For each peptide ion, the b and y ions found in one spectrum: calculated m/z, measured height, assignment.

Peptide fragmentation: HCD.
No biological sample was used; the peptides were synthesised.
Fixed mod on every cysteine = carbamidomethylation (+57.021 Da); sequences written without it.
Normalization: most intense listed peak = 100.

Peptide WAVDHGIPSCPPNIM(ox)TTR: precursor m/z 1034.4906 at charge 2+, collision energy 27
175.119: 3 = y1+
609.278: 18 = b5+
666.299: 26 = b6+
751.377: 21 = y6+
779.383: 97 = b7+
798.885: 18 = y14++
856.398: 6 = y15++
905.932: 6 = y16++
945.482: 24 = y8+
1105.513: 6 = y9+
1123.499: 9 = b10+
1289.598: 100 = y11+
1402.682: 6 = y12+
1459.703: 12 = y13+

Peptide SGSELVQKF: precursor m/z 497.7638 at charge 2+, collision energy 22
145.061: 33 = b2+
166.086: 53 = y1+
232.093: 24 = b3+
294.181: 82 = y2+
361.135: 30 = b4+
382.221: 2 = y6++
415.224: 18 = b8++
422.240: 58 = y3+
425.737: 25 = y7++
454.248: 6 = y8++
474.219: 57 = b5+
521.308: 100 = y4+
573.288: 55 = b6+
634.392: 74 = y5+
701.346: 47 = b7+
763.435: 38 = y6+
829.441: 34 = b8+
850.467: 43 = y7+
907.488: 15 = y8+

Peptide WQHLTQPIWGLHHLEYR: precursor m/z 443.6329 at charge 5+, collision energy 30
175.119: 13 = y1+
333.672: 8 = b5++
338.182: 55 = y2+
342.182: 6 = y8+++
359.188: 19 = y5++
397.701: 18 = b6++
404.209: 1 = y9+++
427.717: 54 = y6++
446.227: 13 = b7++
452.204: 11 = b3+
467.225: 18 = y3+
474.254: 3 = y11+++
484.259: 9 = y7++
512.770: 60 = y8++
565.288: 5 = b4+
580.309: 45 = y4+
605.809: 100 = y9++
662.352: 4 = y10++
666.336: 9 = b5+
710.878: 4 = y11++
717.368: 76 = y5+
794.394: 20 = b6+
854.427: 21 = y6+
967.511: 2 = y7+
1024.532: 5 = y8+

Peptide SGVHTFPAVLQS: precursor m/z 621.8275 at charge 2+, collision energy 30
106.050: 3 = y1+
234.108: 36 = y2+
347.193: 11 = y3+
363.682: 4 = b7++
381.188: 8 = b4+
399.201: 11 = b8++
448.735: 15 = b9++
482.236: 17 = b5+
505.277: 3 = b10++
614.351: 2 = y6+
629.304: 43 = b6+
726.357: 2 = b7+
797.394: 55 = b8+
896.462: 100 = b9+
1009.547: 34 = b10+